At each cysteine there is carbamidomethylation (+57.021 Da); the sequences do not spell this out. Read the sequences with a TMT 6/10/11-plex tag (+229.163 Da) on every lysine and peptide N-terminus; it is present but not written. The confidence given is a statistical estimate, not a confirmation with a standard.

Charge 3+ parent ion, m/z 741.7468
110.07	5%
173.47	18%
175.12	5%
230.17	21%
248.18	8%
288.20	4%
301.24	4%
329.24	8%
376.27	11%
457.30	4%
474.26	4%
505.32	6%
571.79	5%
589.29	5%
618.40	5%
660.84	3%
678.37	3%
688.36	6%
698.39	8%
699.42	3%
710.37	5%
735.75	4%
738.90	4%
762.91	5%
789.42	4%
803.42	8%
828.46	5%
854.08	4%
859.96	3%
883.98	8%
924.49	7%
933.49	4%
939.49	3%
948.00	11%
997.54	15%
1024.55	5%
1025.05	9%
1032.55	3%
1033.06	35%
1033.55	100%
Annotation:
| m/z | ion |
|---|---|
| 376.27 | y1 +K |
| 505.32 | y2 +E |
| 618.40 | y3 +I |
| 698.39 | y7^2 |
| 762.91 | y8^2 +E |
| 883.98 | y10^2 +LE |
| 948.00 | y11^2 +Q |
| 329.24 | b1 +V |
| 457.30 | b2 +Q |
| 699.42 | b4 +LE |
| 828.46 | b5 +E |
| 738.90 | b8^2 +MCK |
| 803.42 | b9^2 +E |
| 859.96 | b10^2 +I |
| 924.49 | b11^2 +E |
| 939.49 | y11-NH3^2 |
| 301.24 | a1 |
| 735.75 | parent-H2O^3 |
| 230.17 | intact tag |
Hits:
1. VQLEEMCKEIEK [99%]
Elemental formula: C88[13C]12H170N19[15N]3O29S2
Monoisotopic mass: 2222.2259 Da
Share of listed intensity explained: 34%
Cleavages seen: 8 of 11
Protein: Alcohol dehydrogenase-like protein (CTHT_0049370, G0SB93)
Location: 297-308

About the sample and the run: Species sampled: Thermochaetoides thermophila. Experimental condition: strain: CGMCC 3.17990; material: mycelium; medium: CCM medium; time: 3 days growth; temperature: 30, 50 and 55 °C mixed in one TMT set; fraction: 15. The proteins underwent trypsin digestion. The instrument in this experiment was Q Exactive Plus; ions were fragmented by HCD.